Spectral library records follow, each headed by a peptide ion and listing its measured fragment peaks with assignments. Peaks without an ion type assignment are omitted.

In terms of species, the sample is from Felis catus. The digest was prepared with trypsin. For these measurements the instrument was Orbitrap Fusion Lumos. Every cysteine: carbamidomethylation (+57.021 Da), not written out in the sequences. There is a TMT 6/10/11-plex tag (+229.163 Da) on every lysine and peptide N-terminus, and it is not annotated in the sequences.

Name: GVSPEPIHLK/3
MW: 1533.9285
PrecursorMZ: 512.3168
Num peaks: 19
110.071 40 imm H
223.155 6 internal-IH-CO
230.170 55 tag ion
251.150 10 internal-IH
313.713 49 y3^2
376.276 68 y1
386.260 15 b2
418.781 14 y5^2
455.281 11 b3-H2O
473.292 36 b3
489.360 73 y2
626.419 44 y3
671.392 23 a5
699.387 100 b5
739.503 8 y4
796.439 8 b6
836.556 9 y5
881.528 22 a7
909.523 36 b7
Chance of being right: 99%

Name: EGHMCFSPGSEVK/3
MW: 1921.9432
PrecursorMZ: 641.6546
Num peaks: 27
104.052 16 imm M
133.042 11 imm C(cam)
230.169 33 tag ion
277.149 49 b3^2
342.670 18 b4^2
371.155 11 internal-PGSE
376.275 64 y1
422.685 67 b5^2
423.249 29 y6^2
475.343 41 y2
496.218 11 b6^2
525.297 21 a3
530.729 28 b7-H2O^2
539.734 18 b7^2
553.292 87 b3
604.385 19 y3
656.337 13 a4
684.332 43 b4
691.417 31 y4
748.438 47 y5
844.360 18 b5
845.490 100 y6
932.522 25 y7
963.436 13 a6
991.428 13 b6
1060.450 11 b7-H2O
1078.462 19 b7
Chance of being right: 99%

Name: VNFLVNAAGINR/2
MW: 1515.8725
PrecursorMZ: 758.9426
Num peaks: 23
120.080 16 imm F
175.118 27 y1
230.169 100 tag ion
272.134 9 y2-NH3
301.242 21 a1
329.237 32 b1
443.280 17 b2
530.301 8 y5
562.353 8 a3
590.349 19 b3
675.435 8 a4
703.432 24 b4
749.939 10 precursor-H2O^2
750.426 25 precursor-NH3^2
802.500 17 b5
814.449 16 y8
916.542 17 b6
927.532 17 y9
1058.617 7 b8
1074.597 20 y10
1115.636 13 b9
1171.609 7 y11-NH3
1188.644 48 y11
Chance of being right: 99%

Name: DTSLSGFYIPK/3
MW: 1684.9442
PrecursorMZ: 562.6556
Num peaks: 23
120.080 22 imm F
136.075 28 imm Y
230.169 15 tag ion
237.167 15 y2^2
345.196 2 b1
376.275 28 y1
446.243 2 b2
473.327 100 y2
515.265 3 b3-H2O
533.276 7 b3
586.411 6 y3
618.363 2 a4
646.359 9 b4
715.382 1 b5-H2O
733.391 9 b5
749.473 2 y4
762.421 1 a6
772.402 6 b6-H2O
790.412 41 b6
909.485 16 a7
937.481 46 b7
1072.549 5 a8
1100.543 18 b8
Chance of being right: 99%